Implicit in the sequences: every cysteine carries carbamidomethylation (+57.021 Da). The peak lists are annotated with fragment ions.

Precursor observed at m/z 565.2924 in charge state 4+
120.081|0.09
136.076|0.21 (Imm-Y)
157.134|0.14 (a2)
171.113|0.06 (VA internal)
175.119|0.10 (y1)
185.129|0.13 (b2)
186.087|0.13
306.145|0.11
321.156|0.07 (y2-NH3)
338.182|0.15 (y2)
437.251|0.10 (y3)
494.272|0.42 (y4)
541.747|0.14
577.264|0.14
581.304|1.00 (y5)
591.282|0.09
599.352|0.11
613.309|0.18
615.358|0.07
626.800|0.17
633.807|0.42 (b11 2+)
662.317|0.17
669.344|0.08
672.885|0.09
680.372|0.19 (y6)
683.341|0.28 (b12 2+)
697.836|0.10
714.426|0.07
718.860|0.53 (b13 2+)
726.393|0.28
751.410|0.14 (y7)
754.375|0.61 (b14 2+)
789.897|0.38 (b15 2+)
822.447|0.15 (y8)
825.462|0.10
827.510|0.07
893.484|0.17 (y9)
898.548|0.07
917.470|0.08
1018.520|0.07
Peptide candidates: {"LAESQTRLDHDVAAAVSGVYR": 0.99}
Error: -2.0 ppm
Matched intensity: 69%
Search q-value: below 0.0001
Protein match: Biogenesis of lysosome-related organelles complex 1 subunit 3 (Bloc1s3, Q5U5M8)
Residues: 106-126
Neutral mass: 2257.140 Da
Apparently also in the isolation window: AAYVLFYQR, charge 2, m/z 565.80; its peaks: 306.145 = b3; 613.309 = y4; 726.393 = y5; 825.462 = y6

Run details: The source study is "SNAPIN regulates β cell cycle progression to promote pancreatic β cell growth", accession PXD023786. Sample: Mus musculus. Experimental condition: strain: Min6; material: pancreatic beta cell line cells; treatment: anti-Flag pull-down; extract: Flag immunoprecipitation eluate. The digest was prepared with trypsin. The instrument in this experiment was Orbitrap Fusion Lumos; ions were fragmented by HCD.